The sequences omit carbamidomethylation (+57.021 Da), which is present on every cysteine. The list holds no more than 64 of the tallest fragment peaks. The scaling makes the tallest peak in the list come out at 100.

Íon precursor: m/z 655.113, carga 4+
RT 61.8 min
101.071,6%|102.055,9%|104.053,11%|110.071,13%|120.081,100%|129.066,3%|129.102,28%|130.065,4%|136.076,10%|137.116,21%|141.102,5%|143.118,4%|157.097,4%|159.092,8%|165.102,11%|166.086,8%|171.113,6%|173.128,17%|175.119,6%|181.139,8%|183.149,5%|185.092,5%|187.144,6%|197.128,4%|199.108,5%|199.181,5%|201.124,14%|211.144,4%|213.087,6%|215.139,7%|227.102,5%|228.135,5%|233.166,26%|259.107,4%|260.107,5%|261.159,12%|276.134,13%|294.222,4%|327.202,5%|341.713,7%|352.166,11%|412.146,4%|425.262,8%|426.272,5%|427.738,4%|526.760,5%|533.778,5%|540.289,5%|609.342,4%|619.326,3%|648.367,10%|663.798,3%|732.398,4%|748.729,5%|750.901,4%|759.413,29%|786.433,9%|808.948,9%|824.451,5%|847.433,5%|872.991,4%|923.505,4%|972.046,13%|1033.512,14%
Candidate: FLLWDPTKVPPRLQAVTDDHIR
Confidence: good, 90%
Elemental formula: C121H189N33O32; Calculated mass: 2616.4176 Da; Share of listed intensity explained: 56%; Cleavages seen: 9 of 21; Protein: Flavin reductase (NADPH) (BLVRB, P30043); Residues: 113-134; Order taken from the database: F1-L2, W4-D5, P6-T7, P10-D18, H20-I21
Annotation:
- 175.119: y1+
- 425.262: y3+
- 540.289: y4+
- 759.413: y13++
- 808.948: y14++
- 872.991: y15++
- 972.046: y17++
- 648.367: y17+++
- 748.729: y19+++
- 786.433: y20+++
- 261.159: b2+
- 750.901: y13-NH3++
- 233.166: a2+
- 143.118: internal AV-CO
- 171.113: internal AV
- 173.128: internal VT-CO
- 185.092: internal DP-CO
- 197.128: internal VP
- 199.108: internal PT
- 201.124: internal VT
- 213.087: internal DP
- 327.202: internal PTK
- 426.272: internal PTKV
- 101.071: imm(Q)
- 110.071: imm(H)
- 120.081: imm(F)
- 159.092: imm(W)

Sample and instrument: The sample was obtained from Homo sapiens. Conditions of this sample: strain: MCF-7; material: cell lysate; method: SILAC, Q Exactive; silac pair: MCF-7 vs MCF-7 control. Fragmentation type: HCD.